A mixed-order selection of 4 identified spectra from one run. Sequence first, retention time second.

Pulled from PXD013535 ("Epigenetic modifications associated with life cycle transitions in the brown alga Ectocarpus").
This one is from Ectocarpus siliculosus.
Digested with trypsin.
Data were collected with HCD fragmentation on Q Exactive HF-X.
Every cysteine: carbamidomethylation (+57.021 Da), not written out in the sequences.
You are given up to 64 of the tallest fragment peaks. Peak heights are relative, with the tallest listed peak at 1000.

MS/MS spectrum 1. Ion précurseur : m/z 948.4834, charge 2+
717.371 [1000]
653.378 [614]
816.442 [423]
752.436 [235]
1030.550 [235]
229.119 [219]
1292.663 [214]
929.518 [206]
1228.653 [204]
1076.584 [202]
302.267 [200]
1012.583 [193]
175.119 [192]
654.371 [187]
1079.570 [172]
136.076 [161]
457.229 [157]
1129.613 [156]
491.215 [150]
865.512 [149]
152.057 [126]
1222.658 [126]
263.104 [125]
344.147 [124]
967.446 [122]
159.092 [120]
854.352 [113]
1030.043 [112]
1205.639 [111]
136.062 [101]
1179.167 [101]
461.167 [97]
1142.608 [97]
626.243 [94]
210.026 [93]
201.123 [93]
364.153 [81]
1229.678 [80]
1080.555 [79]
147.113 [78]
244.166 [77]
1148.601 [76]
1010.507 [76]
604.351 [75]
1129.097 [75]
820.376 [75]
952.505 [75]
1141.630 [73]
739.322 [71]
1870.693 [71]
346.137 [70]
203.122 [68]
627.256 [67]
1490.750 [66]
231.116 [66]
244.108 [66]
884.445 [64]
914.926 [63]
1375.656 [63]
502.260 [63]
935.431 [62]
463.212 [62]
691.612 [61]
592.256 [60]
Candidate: IDIDFSEFIVPGAAVM[+15.9949]R
Probability: 98%
Assigned peaks:
  717.371 y7+
  816.442 y8+
  752.436 y8-CH4SO+
  229.119 b2+
  1292.663 y12+
  929.518 y9+
  1076.584 y10+
  175.119 y1+
  457.229 b4+
  491.215 int. DIDF
  344.147 int. DID
  967.446 b8+
  1205.639 y11+
  201.123 a2+
  364.153 int. FSE
  820.376 b7+
  1141.630 y11-CH4SO+
Recorded at 98.3 min

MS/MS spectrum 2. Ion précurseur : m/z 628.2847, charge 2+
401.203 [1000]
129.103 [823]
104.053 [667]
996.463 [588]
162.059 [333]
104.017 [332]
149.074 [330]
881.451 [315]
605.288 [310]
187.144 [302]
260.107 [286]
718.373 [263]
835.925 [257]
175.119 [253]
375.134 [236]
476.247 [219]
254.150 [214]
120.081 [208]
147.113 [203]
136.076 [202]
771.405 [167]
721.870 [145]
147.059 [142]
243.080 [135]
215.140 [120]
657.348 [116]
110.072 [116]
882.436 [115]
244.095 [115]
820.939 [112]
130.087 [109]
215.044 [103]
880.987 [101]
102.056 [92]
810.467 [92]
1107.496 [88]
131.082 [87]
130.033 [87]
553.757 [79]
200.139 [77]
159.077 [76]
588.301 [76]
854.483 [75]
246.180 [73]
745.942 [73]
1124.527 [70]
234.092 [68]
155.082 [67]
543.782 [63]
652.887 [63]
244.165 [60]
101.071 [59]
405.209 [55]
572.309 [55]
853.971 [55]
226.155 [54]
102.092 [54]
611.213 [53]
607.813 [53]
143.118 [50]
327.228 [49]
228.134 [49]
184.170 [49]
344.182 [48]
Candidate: MQDYLEATER
Probability: 99%
Assigned peaks:
  104.053 imm(M)
  996.463 y8+
  605.288 y5+
  260.107 b2+
  718.373 y6+
  175.119 y1+
  375.134 b3+
  476.247 y4+
  136.076 imm(Y)
  243.080 b2-NH3+
  102.056 imm(E)
  1107.496 y9-NH3+
  553.757 y9-H2O++
  1124.527 y9+
  101.071 imm(Q)
  405.209 y3+
Recorded at 45.4 min

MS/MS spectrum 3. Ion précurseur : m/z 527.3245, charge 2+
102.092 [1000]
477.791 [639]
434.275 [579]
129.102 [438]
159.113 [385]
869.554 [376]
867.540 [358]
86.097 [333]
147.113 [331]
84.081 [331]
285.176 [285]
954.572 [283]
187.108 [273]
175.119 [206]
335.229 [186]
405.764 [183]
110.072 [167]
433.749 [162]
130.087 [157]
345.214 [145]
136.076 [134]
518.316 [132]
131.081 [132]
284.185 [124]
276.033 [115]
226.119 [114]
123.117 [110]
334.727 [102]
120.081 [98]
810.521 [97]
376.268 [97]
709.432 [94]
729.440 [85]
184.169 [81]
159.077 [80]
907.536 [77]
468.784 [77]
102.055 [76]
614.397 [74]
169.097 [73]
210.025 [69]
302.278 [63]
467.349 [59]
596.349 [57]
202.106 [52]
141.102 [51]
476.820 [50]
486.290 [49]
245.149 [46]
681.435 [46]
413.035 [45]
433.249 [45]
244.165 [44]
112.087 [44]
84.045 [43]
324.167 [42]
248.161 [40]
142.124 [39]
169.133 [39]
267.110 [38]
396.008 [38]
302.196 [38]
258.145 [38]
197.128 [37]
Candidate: VSGPVRLPTK
Probability: 99%
Assigned peaks:
  477.791 y9++
  434.275 y8++
  129.102 y1-H2O+
  159.113 a2+
  867.540 y8+
  86.097 imm(L/I)
  147.113 y1+
  84.081 imm(K-NH3)
  954.572 y9+
  187.108 b2+
  405.764 y7++
  130.087 y1-NH3+
  345.214 y3+
  518.316 parent-H2O++
  226.119 b3-H2O+
  810.521 y7+
  709.432 b7+
  907.536 b9+
  468.784 y9-H2O++
  614.397 y5+
  169.097 b2-H2O+
  596.349 b6+
  112.087 imm(R-NH3)
  248.161 y2+
  169.133 int. PV-CO
  197.128 int. PV
Recorded at 32.0 min

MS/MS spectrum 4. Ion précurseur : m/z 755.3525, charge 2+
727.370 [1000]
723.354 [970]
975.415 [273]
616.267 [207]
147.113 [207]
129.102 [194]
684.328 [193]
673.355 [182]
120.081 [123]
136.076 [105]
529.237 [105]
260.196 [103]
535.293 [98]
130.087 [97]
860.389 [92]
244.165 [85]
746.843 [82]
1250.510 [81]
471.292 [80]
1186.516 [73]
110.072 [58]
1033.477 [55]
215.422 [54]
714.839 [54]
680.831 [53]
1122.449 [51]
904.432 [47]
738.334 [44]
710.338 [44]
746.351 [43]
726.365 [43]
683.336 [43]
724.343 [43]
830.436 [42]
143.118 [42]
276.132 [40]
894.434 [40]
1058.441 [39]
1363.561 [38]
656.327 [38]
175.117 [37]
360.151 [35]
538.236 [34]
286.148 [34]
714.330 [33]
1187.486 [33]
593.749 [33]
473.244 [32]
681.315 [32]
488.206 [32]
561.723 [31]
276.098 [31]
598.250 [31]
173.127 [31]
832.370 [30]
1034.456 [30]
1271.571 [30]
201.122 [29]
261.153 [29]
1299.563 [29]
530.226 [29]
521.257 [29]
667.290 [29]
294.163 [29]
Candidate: [+42.0106]-SRNESPFDM[+15.9949]QIK
Probability: 99%
Assigned peaks:
  723.354 parent-CH4SO++
  975.415 b8+
  616.267 b5+
  147.113 y1+
  129.102 y1-H2O+
  120.081 imm(F)
  529.237 b4+
  260.196 y2+
  535.293 y4+
  130.087 y1-NH3+
  860.389 b7+
  746.843 parent-NH3++
  1250.510 b10+
  471.292 y4-CH4SO+
  1186.516 b10-CH4SO+
  1122.449 b9+
  746.351 parent-H2O++
  830.436 y7-CH4SO+
  894.434 y7+
  286.148 b2+
  488.206 b8++
  561.723 b9++
  598.250 b5-H2O+
Recorded at 45.6 min